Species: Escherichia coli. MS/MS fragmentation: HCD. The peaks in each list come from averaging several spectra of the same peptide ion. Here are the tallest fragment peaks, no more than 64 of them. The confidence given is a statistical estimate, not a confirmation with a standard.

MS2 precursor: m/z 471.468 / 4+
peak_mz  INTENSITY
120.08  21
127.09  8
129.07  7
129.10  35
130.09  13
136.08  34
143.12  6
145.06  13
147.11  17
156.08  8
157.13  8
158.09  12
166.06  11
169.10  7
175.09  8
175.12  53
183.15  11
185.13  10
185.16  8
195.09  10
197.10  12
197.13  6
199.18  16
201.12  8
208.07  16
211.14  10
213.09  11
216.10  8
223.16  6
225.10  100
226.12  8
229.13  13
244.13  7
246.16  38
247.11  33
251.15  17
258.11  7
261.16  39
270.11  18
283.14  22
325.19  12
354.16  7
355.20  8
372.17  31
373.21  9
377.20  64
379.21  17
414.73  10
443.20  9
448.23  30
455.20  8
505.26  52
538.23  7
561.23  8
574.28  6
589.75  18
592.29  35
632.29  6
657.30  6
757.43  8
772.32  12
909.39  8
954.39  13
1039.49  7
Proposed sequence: SHFAEAEHPDGISGAMAR, 99%
Modifications: none
Molecular formula: C79H119N25O27S
Explained intensity: 55%
Bond coverage: 13 of 17
Protein match: Alanine racemase, catabolic (dadX, P29012)
Species: Escherichia coli
Ions assigned:
120.08,imm. F
129.07,internal GA
145.06,internal SG
158.09,y1-NH3
175.12,y1
197.10,a2
201.12,internal IS
213.09,internal PD
216.10,internal SGA
225.10,b2
229.13,y2-NH3
246.16,y2
270.11,internal PDG
354.16,b3-H2O
372.17,b3
377.20,y3
443.20,b4
448.23,y4
455.20,b8^2
505.26,y5
561.23,b10^2
574.28,y6-H2O
589.75,b11^2
592.29,y6
772.32,b7
909.39,b8